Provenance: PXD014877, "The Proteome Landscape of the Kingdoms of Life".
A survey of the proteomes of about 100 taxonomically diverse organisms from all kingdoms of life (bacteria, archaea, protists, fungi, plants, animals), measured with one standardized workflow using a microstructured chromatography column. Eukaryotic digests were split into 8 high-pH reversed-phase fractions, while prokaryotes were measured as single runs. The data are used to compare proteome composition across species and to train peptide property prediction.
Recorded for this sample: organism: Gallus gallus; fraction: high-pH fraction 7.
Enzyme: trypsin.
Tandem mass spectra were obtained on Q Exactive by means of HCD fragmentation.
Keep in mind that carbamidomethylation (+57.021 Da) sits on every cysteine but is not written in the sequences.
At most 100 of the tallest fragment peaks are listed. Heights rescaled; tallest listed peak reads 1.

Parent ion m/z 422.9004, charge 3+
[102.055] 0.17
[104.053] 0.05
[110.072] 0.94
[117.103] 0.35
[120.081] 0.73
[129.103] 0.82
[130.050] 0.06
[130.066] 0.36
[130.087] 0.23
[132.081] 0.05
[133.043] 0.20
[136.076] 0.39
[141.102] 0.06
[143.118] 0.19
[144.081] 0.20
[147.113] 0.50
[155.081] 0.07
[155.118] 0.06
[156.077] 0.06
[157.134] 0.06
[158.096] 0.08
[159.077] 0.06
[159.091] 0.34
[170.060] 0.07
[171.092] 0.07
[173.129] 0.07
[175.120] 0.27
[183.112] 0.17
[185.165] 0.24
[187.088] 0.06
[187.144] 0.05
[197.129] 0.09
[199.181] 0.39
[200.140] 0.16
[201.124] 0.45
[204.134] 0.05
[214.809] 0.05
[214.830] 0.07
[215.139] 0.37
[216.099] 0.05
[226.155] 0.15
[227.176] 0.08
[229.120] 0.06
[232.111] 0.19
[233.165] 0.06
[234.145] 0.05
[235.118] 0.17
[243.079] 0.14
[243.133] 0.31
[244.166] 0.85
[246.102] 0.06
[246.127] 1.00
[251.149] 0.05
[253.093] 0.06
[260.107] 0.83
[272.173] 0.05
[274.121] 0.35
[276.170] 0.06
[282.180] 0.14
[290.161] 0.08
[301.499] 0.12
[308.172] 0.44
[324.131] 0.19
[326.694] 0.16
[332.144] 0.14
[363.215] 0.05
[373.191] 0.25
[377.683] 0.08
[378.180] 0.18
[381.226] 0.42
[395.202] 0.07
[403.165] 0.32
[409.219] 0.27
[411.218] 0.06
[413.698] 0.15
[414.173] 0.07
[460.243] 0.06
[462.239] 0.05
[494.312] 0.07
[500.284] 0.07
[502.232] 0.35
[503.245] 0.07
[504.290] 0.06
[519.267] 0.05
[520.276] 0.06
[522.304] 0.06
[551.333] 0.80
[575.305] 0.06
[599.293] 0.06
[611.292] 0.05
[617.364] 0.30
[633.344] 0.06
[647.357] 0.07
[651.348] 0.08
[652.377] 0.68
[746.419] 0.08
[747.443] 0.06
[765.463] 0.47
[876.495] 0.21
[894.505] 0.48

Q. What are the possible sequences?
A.
* VCIELTGLHPK, probability 0.99

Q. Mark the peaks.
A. 110.072 Imm-H | 244.166 y(2)+ | 260.107 b(2)+ | 129.103 y(1)-H2O+ | 551.333 y(5)+ | 652.377 y(6)+ | 147.113 y(1)+ | 894.505 y(8)+ | 765.463 y(7)+ | 308.172 int. GLH | 381.226 y(3)+ | 502.232 b(4)+ | 403.165 int. CIE | 409.219 int. TGLH | 373.191 b(3)+ | 130.087 y(1)-NH3+ | 876.495 y(8)-H2O+ | 133.043 Imm-C(cam) | 232.111 a(2)+ | 102.055 Imm-E | 326.694 y(6)++ | 226.155 y(2)-H2O+ | 494.312 y(4)+ | 276.170 y(5)++ | 747.443 y(7)-H2O+ | 504.290 y(9)++ | 575.305 y(10)-H2O++ | 363.215 y(3)-H2O+

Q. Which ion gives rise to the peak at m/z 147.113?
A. Ion: y(1)+. m/z: 147.113. Corresponds to the last residue (K), charge 1+.

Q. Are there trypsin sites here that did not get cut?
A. Missed sites: 0.

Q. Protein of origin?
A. BCL-6 corepressor (BCOR, Q6W2J9, Homo sapiens), residues 1196 to 1206; number of other genes with the same peptide: 9.